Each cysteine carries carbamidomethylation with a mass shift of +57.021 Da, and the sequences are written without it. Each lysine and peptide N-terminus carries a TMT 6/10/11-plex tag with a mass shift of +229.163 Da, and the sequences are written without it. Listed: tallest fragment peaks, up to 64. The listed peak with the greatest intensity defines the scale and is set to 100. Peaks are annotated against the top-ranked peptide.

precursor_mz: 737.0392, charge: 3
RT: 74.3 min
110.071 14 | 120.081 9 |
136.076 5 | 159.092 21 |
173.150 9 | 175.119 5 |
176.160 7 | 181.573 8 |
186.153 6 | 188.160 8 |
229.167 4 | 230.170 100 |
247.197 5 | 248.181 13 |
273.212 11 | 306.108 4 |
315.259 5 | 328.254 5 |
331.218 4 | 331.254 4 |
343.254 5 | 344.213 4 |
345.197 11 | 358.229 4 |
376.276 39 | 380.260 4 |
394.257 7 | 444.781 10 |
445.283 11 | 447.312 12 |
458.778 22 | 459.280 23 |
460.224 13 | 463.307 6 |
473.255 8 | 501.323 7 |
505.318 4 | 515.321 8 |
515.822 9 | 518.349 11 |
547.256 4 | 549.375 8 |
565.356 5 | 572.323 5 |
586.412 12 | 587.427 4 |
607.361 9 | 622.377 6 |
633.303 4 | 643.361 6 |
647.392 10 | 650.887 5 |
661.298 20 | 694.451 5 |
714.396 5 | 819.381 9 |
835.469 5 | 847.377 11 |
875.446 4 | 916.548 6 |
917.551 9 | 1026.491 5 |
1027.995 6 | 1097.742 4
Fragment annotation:
y1+ +K: 376.276
y2+ +S: 463.307
y4+ +GS: 607.361
y6+ +VE: 835.469
y13++: 875.446
b1+ +D: 345.197
b2+ +D: 460.224
b3+ +S: 547.256
b4+ +N: 661.298
b5+ +W: 847.377
a4+: 633.303
a5+: 819.381
W immonium: 159.092
cleaved tag: 230.170
Peptide call: DDSNWWQGRVEGSSK, probability 99%
Chemical formula: C90[13C]8H147N25[15N]2O31
Calculated monoisotopic mass: 2208.0965 Da
Mass error: -0.3 ppm
Intensity explained: 40%
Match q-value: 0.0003
Protein: 55 kDa erythrocyte membrane protein (Mpp1, P70290)
Location: 198-212
Organism: Mus musculus

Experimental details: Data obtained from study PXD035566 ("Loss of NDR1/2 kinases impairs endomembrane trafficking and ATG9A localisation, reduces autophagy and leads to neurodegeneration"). The specimen is from Mus musculus. Conditions of this sample: strain: C57BL/6J background; material: hippocampus; time: postnatal day 20; extract: total proteome (phospho-enrichment flow-through), high-pH reversed-phase fraction; tmt mix: 5 control and 5 Ndr1/2 double knockout hippocampi; fraction: high-pH fraction 4. The proteins were cleaved with trypsin. Instrument = Orbitrap Eclipse; fragmentation = HCD.